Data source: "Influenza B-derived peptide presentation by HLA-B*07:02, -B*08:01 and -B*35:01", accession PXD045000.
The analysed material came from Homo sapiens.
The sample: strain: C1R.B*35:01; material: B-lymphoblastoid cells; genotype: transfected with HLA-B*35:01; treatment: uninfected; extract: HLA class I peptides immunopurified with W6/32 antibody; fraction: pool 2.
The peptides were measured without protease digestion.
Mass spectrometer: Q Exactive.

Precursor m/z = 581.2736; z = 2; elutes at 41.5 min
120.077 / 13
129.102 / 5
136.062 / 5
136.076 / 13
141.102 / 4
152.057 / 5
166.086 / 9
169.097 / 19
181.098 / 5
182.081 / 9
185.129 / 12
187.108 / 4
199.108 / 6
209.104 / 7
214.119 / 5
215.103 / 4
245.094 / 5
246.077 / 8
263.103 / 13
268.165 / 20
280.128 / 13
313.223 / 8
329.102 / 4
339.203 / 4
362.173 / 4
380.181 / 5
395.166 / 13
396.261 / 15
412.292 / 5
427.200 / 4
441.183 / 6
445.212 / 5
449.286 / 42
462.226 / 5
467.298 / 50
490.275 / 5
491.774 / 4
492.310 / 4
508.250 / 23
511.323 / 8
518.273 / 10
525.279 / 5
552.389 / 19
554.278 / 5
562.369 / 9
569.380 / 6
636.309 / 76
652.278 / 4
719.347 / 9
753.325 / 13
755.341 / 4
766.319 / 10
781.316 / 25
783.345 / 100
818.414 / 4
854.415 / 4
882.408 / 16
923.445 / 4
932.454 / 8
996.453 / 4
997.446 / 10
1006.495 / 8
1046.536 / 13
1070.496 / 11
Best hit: HAADIQM[Oxidation]VNF, 98%
Formula: C50H76N14O16S
Monoisotopic mass: 1160.5284 Da
Intensity explained: 40%
Species: Homo sapiens
Precursor neutral mass: 1160.533 Da
Stretches of unproven order: H1-A2, A3-D4
Annotation: y1 (166.086) | b2 (209.104) | y2-NH3 (263.103) | y2 (280.128) | y3-NH3 (362.173) | b4 (395.166) | b5 (508.250) | b6 (636.309) | b7-CH4SO (719.347) | b7-NH3 (766.319) | b7 (783.345) | b8-CH4SO (818.414) | a8 (854.415) | b8 (882.408) | b9-CH4SO (932.454) | b9 (996.453)